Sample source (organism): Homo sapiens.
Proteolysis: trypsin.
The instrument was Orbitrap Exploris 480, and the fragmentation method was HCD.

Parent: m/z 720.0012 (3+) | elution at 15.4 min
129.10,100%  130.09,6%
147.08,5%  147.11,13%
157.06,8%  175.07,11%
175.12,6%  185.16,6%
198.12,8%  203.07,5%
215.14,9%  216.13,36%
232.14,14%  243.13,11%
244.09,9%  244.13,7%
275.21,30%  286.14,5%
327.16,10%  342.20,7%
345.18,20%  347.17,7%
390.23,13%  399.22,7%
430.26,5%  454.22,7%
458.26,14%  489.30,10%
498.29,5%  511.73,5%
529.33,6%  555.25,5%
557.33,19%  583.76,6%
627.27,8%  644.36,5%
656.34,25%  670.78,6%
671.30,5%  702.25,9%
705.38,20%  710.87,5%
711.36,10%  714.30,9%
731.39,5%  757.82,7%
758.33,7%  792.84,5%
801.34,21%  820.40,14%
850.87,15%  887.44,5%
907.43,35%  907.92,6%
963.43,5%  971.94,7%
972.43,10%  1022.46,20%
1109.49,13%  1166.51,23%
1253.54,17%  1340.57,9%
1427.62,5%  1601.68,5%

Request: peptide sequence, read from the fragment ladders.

The precursor at m/z 720.0012, charge 3+, has a neutral mass of 2156.982 Da.

y ladder (C-terminus first), start = water + proton (19.018):
y1 147.11: +128.09 = K
y2 275.21: +128.10 = K
y3 390.23: +115.02 = D
y4 489.30: +99.07 = V
y6 705.38: +216.08 = a gap consistent with C + L/I, or D + T, or E + S
y7 820.40: +115.02 = D
y8 907.43: +87.03 = S
y9 1022.46: +115.03 = D
y10 1109.49: +87.03 = S
y11 1166.51: +57.02 = G
y12 1253.54: +87.03 = S
y13 1340.57: +87.03 = S
y14 1427.62: +87.05 = S
y16 1601.68: +174.06 = a gap consistent with A + C, or S + S
Interval from the last y ion to the full peptide (MH+): 556.31 = an unread stretch

b-ion ladder, read starting at the N-terminus, from a single proton (1.007):
b2 216.13: +215.12 = a gap consistent with K + S
b3 345.18: +129.05 = E
b4 458.26: +113.08 = L/I
b5 557.33: +99.07 = V
b6 644.36: +87.03 = S
b7 731.39: +87.03 = S

These steps get as far as {215.12}ELVSSSSSGSDSD{216.08}VDKK, leaving the gaps open. L = Leu or Ile.

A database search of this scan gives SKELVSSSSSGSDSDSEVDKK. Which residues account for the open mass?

SK accounts for the 215.12 gap (calc. 215.127).
SE accounts for the 216.08 gap (calc. 216.075).
Whole peptide: calculated 2156.992 Da, measured 2156.982.

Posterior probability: 99%
Peak assignments: {"129.10": "y(1)-H2O+", "130.09": "y(1)-NH3+", "147.08": "SS-CO internal", "147.11": "y(1)+", "157.06": "SS-H2O internal", "175.07": "SS internal", "198.12": "b(2)-H2O+", "203.07": "SD internal", "215.14": "EL-CO internal", "216.13": "b(2)+", "243.13": "EL internal", "244.13": "DK internal", "275.21": "y(2)+", "327.16": "b(3)-H2O+", "342.20": "ELV internal", "345.18": "b(3)+", "390.23": "y(3)+", "430.26": "a(4)+", "454.22": "y(8)++", "458.26": "b(4)+", "489.30": "y(4)+", "511.73": "y(9)++", "529.33": "a(5)+", "555.25": "y(10)++", "557.33": "b(5)+", "583.76": "y(11)++", "627.27": "y(12)++", "644.36": "b(6)+", "705.38": "y(6)+", "714.30": "y(14)++", "731.39": "b(7)+", "757.82": "y(15)++", "758.33": "y(15)++ iso1", "801.34": "y(16)++", "820.40": "y(7)+", "850.87": "y(17)++", "887.44": "b(9)-H2O+", "907.43": "y(8)+", "963.43": "y(19)-NH3++", "971.94": "y(19)++", "1022.46": "y(9)+", "1109.49": "y(10)+", "1166.51": "y(11)+", "1253.54": "y(12)+", "1340.57": "y(13)+", "1427.62": "y(14)+", "1601.68": "y(16)+"}